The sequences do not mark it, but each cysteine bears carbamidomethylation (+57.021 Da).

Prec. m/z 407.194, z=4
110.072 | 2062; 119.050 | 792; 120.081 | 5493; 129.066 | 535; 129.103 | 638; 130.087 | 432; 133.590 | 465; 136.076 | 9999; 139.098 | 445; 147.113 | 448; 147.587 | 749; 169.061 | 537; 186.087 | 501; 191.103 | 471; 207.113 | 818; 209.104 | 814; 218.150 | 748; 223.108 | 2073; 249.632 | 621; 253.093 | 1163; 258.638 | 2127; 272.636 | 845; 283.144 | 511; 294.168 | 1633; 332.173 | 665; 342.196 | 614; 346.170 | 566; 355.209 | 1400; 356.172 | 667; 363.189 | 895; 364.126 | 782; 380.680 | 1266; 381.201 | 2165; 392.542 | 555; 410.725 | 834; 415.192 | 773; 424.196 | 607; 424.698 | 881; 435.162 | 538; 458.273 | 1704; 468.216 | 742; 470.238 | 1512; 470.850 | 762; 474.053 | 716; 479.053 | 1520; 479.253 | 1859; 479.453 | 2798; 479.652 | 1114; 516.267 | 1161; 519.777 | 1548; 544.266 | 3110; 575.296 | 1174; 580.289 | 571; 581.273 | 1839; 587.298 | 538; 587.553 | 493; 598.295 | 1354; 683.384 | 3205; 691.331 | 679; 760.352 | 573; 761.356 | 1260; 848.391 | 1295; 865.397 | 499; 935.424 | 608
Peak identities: y1 = 147.113, y2 = 218.150, y3 = 355.209, y4 = 470.238, y5 = 598.295, y6 = 761.356, y7 = 848.391, y7²⁺ = 424.698, y8 = 935.424, y8²⁺ = 468.216, b2 = 294.168, b2²⁺ = 147.587, b3 = 381.201, b3²⁺ = 191.103, b4 = 544.266, b4²⁺ = 272.636, b5 = 691.331, b5²⁺ = 346.170, b7 = 865.397, y1-H2O = 129.103, y1-NH3 = 130.087, y5-H2O = 580.289, y5-NH3 = 581.273, b3-H2O = 363.189, b6-H2O = 760.352, b6-H2O²⁺ = 380.680, b7-H2O²⁺ = 424.196, a4 = 516.267, int HA = 209.104, int DH = 253.093, immonium H = 110.072, immonium F = 120.081, immonium Y = 136.076
Matches: {"RHSYFSSYQDHAK": "99%"}
Mods: none
Calculated monoisotopic mass: 1624.7383 Da
Intensity explained: 60%
Backbone bonds with an ion: 11 of 12
Protein match: Deoxyribonuclease-2-beta (DNASE2B, Q8WZ79)
Protein positions: 295-307
Protein's organism: Homo sapiens
Residues the ladder does not order: R1-H2

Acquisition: Source organism: Homo sapiens. The peptide ions were fragmented by HCD.